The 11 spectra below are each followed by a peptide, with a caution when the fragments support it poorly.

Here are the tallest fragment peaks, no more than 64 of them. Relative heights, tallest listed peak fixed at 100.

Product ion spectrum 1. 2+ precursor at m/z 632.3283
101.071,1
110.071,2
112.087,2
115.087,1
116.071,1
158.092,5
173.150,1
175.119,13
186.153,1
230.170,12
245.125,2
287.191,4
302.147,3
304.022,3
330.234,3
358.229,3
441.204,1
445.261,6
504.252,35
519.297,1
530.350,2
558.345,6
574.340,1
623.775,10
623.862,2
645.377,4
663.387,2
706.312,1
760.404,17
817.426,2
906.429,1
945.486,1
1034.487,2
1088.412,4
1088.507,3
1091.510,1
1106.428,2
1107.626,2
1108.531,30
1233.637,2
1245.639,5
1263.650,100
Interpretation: [+229.1629]-GASLSN[+0.9840]GQGSR
Reliability: 99%
Lower-ranked matches: n/a
Peak annotations: 101.07: immonium Q, 112.09: immonium R-NH3, 158.09: y1-NH3, 175.12: y1, 230.17: cleaved tag, 245.13: y2-NH3, 287.19: b1, 302.15: y3-NH3, 330.23: a2, 358.23: b2, 445.26: b3, 504.25: y5, 530.35: a4, 558.35: b4, 645.38: b5, 706.31: y7, 760.40: b6, 817.43: b7, 906.43: y9, 945.49: b8, 1263.65: parent

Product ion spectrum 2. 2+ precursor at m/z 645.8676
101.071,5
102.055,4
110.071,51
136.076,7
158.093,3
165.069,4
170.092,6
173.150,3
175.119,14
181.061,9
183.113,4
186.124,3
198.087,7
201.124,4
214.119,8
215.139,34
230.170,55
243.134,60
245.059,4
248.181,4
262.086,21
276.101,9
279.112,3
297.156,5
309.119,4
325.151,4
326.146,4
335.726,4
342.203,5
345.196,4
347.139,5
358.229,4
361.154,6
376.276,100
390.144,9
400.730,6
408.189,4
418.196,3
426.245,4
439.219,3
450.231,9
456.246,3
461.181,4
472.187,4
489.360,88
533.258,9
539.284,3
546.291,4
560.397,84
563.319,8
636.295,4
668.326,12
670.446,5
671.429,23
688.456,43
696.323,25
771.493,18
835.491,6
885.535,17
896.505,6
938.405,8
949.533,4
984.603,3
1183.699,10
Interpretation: LEVNM[+15.9949]QALK[+229.1629]
Reliability: 99%
Lower-ranked matches: n/a
Peak annotations: 101.07: immonium Q, 102.06: immonium E, 186.12: internal VN-CO, 214.12: internal VN, 215.14: a2, 230.17: cleaved tag, 243.13: b2, 262.09: internal NM[+15.9949], 276.10: internal M[+15.9949]Q, 342.20: b3, 347.14: internal M[+15.9949]QA, 361.15: internal VNM[+15.9949], 376.28: y1, 390.14: internal NM[+15.9949]Q, 439.22: b4-NH3, 456.25: b4, 461.18: internal NM[+15.9949]QA, 489.36: y2, 539.28: b5-CH4SO, 560.40: y3, 670.45: y4-H2O, 671.43: y4-NH3, 688.46: y4, 771.49: y5-CH4SO, 835.49: y5, 885.54: y6-CH4SO, 949.53: y6, 984.60: y7-CH4SO

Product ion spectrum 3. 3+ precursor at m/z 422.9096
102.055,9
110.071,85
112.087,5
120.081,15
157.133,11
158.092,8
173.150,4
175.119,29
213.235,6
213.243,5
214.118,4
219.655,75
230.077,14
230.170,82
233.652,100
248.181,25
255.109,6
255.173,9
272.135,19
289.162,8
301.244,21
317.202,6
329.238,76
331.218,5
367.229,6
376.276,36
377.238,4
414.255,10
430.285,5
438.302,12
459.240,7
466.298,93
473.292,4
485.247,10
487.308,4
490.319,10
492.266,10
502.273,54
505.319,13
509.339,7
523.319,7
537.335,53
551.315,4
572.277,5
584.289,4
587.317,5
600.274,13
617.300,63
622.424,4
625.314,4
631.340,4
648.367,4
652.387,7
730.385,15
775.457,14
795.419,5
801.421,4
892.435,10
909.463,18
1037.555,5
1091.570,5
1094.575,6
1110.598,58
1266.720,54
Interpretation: [+229.1629]-VHALN[+0.9840]NVNR
Reliability: 99%
Lower-ranked matches: n/a
Peak annotations: 110.07: immonium H, 112.09: immonium R-NH3, 158.09: y1-NH3, 175.12: y1, 214.12: internal NV, 230.08: internal N[+0.9840]N, 230.17: cleaved tag, 233.65: b2(2+), 272.14: y2-NH3, 289.16: y2, 301.24: a1, 329.24: b1, 438.30: a2, 466.30: b2, 485.25: y4-NH3, 502.27: y4, 509.34: a3, 537.34: b3, 600.27: y5-NH3, 617.30: y5, 730.39: y6, 801.42: y7, 1266.72: parent

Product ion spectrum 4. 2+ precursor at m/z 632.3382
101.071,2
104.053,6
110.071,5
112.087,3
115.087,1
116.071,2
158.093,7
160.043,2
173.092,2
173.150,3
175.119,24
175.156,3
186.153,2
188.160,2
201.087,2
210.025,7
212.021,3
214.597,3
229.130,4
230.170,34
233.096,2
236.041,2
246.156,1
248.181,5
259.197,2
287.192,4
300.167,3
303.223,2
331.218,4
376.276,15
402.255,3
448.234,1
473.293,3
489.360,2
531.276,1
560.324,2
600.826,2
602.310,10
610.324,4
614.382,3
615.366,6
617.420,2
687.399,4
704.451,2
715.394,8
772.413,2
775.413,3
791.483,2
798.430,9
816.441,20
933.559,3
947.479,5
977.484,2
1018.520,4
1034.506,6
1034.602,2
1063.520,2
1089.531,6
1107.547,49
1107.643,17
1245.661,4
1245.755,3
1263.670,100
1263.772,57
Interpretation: [+229.1629]-GGGSGGITMAAR
Reliability: 99%
Lower-ranked matches: n/a
Peak annotations: 104.05: immonium M, 112.09: immonium R-NH3, 158.09: y1-NH3, 175.12: y1, 229.13: y2-NH3, 230.17: cleaved tag, 246.16: y2, 259.20: a1, 287.19: b1, 300.17: y3-NH3, 448.23: y4, 531.28: y5-H2O, 602.31: b6, 687.40: a7, 715.39: b7, 798.43: b8-H2O, 816.44: b8, 947.48: b9, 977.48: y11, 1018.52: b10, 1263.67: parent

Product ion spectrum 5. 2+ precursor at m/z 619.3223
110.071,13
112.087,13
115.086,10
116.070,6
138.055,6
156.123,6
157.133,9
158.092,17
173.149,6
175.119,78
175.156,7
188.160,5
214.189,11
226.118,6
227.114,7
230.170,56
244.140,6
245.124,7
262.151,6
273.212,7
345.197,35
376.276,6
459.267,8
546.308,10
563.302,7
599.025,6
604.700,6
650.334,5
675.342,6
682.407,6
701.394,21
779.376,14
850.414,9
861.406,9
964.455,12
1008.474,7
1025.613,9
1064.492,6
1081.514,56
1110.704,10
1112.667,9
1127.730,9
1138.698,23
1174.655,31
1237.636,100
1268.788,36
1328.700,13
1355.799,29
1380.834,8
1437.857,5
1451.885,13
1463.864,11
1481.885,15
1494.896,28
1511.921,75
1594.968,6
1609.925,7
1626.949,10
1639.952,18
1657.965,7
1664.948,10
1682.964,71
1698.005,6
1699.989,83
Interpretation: [+229.1629]-FGESEANVR
Reliability: 90%
Lower-ranked matches: n/a
Peak annotations: 112.09: immonium R-NH3, 158.09: y1-NH3, 175.12: y1, 230.17: cleaved tag, 459.27: y4, 563.30: b3, 650.33: b4, 675.34: y6, 779.38: b5, 850.41: b6, 861.41: y8, 964.46: b7, 1237.64: parent

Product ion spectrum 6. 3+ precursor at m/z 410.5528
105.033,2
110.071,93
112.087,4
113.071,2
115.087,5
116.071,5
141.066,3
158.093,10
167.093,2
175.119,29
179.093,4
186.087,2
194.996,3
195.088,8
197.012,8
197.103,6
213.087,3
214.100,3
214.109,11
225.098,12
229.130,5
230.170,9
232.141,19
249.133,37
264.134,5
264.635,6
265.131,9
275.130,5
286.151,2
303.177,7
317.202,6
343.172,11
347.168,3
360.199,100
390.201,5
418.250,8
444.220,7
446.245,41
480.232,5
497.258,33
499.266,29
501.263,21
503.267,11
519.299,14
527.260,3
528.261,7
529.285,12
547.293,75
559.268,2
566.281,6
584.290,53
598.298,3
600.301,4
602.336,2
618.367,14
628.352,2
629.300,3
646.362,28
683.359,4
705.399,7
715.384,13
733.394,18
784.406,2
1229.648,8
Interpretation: [+229.1629]-SQ[+0.9840]TVSHGGAR
Reliability: 99%
Lower-ranked matches: n/a
Peak annotations: 110.07: immonium H, 112.09: immonium R-NH3, 158.09: y1-NH3, 167.09: internal HG-CO, 175.12: y1, 186.09: internal GGA, 195.09: internal HG, 197.10: internal SH-CO, 225.10: internal SH, 229.13: y2-NH3, 230.17: cleaved tag, 249.13: y5(2+), 286.15: y3-NH3, 303.18: y3, 317.20: b1, 343.17: y4-NH3, 360.20: y4, 418.25: a2, 446.25: b2, 480.23: y5-NH3, 497.26: y5, 519.30: a3, 529.29: b3-H2O, 547.29: b3, 566.28: y6-H2O, 584.29: y6, 618.37: a4, 628.35: b4-H2O, 646.36: b4, 683.36: y7, 705.40: a5, 715.38: b5-H2O, 733.39: b5, 784.41: y8, 1229.65: parent

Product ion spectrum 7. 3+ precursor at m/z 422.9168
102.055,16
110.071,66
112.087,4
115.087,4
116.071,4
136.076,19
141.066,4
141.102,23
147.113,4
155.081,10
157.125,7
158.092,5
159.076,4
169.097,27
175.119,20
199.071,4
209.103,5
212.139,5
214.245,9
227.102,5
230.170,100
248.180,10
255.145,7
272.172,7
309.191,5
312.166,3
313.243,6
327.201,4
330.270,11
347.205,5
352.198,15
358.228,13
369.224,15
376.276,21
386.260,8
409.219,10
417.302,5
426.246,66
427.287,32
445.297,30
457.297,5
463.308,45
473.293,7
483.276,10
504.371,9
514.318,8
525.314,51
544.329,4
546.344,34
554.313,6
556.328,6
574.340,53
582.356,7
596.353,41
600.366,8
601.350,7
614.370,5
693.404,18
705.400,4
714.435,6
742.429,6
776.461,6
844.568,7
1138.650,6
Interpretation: K[+229.1629]SEPAVGPPR
Reliability: 85%
Lower-ranked matches: [+229.1629]-KSEPAVGPPR, 10%
Peak annotations (best match): 102.06: immonium E, 112.09: immonium R-NH3, 141.10: internal PA-CO, 155.08: internal GP, 158.09: y1-NH3, 169.10: internal PA, 175.12: y1, 227.10: internal EP, 230.17: cleaved tag, 255.15: y2-NH3, 272.17: y2, 330.27: a1, 347.21: y7(2+), 352.20: y3-NH3, 369.22: y3, 409.22: y4-NH3, 417.30: a2, 426.25: y4, 427.29: b2-H2O, 445.30: b2, 525.31: y5, 546.34: a3, 556.33: b3-H2O, 574.34: b3, 596.35: y6, 693.40: y7, 714.44: a5, 742.43: b5

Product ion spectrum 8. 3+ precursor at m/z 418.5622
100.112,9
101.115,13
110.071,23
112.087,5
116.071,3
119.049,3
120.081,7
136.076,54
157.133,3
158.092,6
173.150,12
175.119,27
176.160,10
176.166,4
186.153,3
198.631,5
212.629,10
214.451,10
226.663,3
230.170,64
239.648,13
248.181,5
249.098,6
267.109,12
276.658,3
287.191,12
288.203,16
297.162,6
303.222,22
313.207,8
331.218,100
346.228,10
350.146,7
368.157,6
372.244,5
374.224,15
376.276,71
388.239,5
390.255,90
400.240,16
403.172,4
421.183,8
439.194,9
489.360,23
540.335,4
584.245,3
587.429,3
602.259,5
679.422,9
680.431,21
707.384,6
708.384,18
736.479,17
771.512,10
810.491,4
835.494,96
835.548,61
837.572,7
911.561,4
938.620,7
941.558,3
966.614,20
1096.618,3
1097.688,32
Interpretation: EHTAYYIK[+229.1629]
Reliability: 99%
Lower-ranked matches: n/a
Peak annotations: 110.07: immonium H, 136.08: immonium Y, 230.17: cleaved tag, 249.10: b2-H2O, 267.11: b2, 350.15: b3-H2O, 368.16: b3, 376.28: y1, 421.18: b4-H2O, 439.19: b4, 489.36: y2, 584.25: b5-H2O, 602.26: b5

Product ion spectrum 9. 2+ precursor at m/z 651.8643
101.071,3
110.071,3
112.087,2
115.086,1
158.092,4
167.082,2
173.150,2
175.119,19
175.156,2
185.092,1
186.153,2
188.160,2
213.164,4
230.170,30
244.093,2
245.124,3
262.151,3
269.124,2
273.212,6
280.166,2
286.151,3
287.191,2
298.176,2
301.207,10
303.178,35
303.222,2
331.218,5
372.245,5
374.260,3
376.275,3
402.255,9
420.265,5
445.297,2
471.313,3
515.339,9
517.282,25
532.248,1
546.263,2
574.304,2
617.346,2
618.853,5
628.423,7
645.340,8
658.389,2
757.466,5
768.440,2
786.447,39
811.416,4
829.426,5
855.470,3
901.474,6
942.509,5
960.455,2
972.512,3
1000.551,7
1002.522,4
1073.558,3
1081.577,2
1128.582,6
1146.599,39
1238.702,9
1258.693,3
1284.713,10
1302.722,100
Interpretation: [+229.1629]-TALLEQDQR
Reliability: 99%
Lower-ranked matches: n/a
Peak annotations: 101.07: immonium Q, 112.09: immonium R-NH3, 158.09: y1-NH3, 175.12: y1, 230.17: cleaved tag, 286.15: y2-NH3, 303.18: y2, 303.22: a1, 331.22: b1, 374.26: a2, 402.26: b2, 515.34: b3, 546.26: y4, 628.42: b4, 757.47: b5, 901.47: y7, 972.51: y8, 1000.55: b7, 1302.72: parent

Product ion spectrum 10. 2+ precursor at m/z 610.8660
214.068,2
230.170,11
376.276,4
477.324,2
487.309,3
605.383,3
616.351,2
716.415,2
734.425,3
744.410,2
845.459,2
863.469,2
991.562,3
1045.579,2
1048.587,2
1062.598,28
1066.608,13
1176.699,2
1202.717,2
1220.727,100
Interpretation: K[+229.1629]EEGATK[+229.1629]
Reliability: 80%
Lower-ranked matches: [+229.1629]-KEEGATK[+229.1629], 10%
Peak annotations (best match): 230.17: cleaved tag, 376.28: y1, 477.32: y2, 487.31: b2, 605.38: y4, 616.35: b3, 716.42: y5-H2O, 734.43: y5, 744.41: b5, 845.46: b6, 863.47: y6, 1220.73: parent

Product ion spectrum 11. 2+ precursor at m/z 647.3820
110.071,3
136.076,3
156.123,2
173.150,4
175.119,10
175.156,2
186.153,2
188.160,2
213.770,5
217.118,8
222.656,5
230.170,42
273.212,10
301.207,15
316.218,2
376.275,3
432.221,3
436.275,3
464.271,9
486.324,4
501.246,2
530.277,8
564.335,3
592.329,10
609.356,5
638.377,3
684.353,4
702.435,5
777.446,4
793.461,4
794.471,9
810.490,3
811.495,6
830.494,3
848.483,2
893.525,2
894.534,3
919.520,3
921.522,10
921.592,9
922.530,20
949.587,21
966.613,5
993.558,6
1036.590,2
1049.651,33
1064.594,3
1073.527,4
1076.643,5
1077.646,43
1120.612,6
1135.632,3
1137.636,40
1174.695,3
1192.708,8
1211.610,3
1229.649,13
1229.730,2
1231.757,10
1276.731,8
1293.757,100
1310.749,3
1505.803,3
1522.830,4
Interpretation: [+229.1629]-AYQK[+229.1629]QPT
Reliability: 98%
Lower-ranked matches: n/a
Peak annotations: 136.08: immonium Y, 217.12: y2, 230.17: cleaved tag, 273.21: a1, 301.21: b1, 436.28: a2, 464.27: b2, 564.34: a3, 592.33: b3, 638.38: parent-H2O(2+), 702.44: y4, 777.45: internal YQK[+229.1629]Q, 830.49: y5, 921.59: a4, 949.59: b4, 993.56: y6, 1049.65: a5, 1077.65: b5, 1174.70: b6, 1293.76: parent

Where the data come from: The sample was sourced from Homo sapiens. Digestion: trypsin. Spectrometer: Q Exactive HF-X. Fragments with a clear isotope pattern were recalculated as singly charged ions.